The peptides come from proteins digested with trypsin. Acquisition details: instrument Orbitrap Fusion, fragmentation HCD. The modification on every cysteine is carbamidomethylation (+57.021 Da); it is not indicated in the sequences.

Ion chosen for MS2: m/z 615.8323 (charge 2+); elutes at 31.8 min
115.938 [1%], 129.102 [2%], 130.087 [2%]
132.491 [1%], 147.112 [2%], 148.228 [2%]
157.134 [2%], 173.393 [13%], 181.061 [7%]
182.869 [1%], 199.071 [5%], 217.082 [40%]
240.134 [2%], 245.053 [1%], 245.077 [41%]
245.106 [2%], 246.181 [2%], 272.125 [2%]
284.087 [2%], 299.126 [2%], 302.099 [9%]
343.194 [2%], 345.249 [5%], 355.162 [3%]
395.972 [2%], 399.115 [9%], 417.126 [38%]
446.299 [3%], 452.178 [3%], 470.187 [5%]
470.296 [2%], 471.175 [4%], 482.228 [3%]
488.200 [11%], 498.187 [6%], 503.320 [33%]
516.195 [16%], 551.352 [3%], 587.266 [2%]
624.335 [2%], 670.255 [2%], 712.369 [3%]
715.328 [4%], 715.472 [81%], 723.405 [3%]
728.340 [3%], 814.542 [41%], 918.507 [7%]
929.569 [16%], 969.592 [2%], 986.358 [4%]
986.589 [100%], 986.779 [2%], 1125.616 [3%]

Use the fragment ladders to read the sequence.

The 2+ precursor at m/z 615.8323 corresponds to a neutral mass of 1229.650 Da.

y ladder, starting at 19.018 for water plus a proton, read from the C-terminus:
y1 147.112: +128.094 = K
y2 246.181: +99.069 = V
y3 345.249: +99.068 = V
y4 446.299: +101.050 = T
y5 503.320: +57.021 = G
y7 715.472: +212.152 = perhaps L/I + V (order unknown)
y8 814.542: +99.070 = V
y9 929.569: +115.027 = D
y10 986.589: +57.020 = G
The last y ion falls 244.07 short of MH+, which corresponds to perhaps D + E, or M(+15.99) + P (order unknown)

b series read N-terminus first; origin at a proton (1.007):
b2 245.077: +244.070 = perhaps D + E, or M(+15.99) + P (order unknown)
b3 302.099: +57.022 = G
b4 417.126: +115.027 = D
b5 516.195: +99.069 = V
b7 728.340: +212.145 = perhaps L/I + V (order unknown)

Combined: [244.070 Da]GDV[212.145 Da]GTVVK. These steps give only the mass of each gap.

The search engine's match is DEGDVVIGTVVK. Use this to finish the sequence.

DE accounts for the 244.070 gap (calc. 244.070).
VI accounts for the 212.145 gap (calc. 212.152).
Peptide mass: 1229.650 Da (calculated).

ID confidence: 99%
Assignments: {"129.10": "y1-H2O", "130.09": "y1-NH3", "147.11": "y1", "217.08": "a2", "245.08": "b2", "246.18": "y2", "272.13": "int(GDV)", "284.09": "b3-H2O", "302.10": "b3", "345.25": "y3", "399.12": "b4-H2O", "417.13": "b4", "446.30": "y4", "488.20": "a5", "498.19": "b5-H2O", "503.32": "y5", "516.20": "b5", "715.47": "y7", "728.34": "b7", "814.54": "y8", "929.57": "y9", "986.59": "y10"}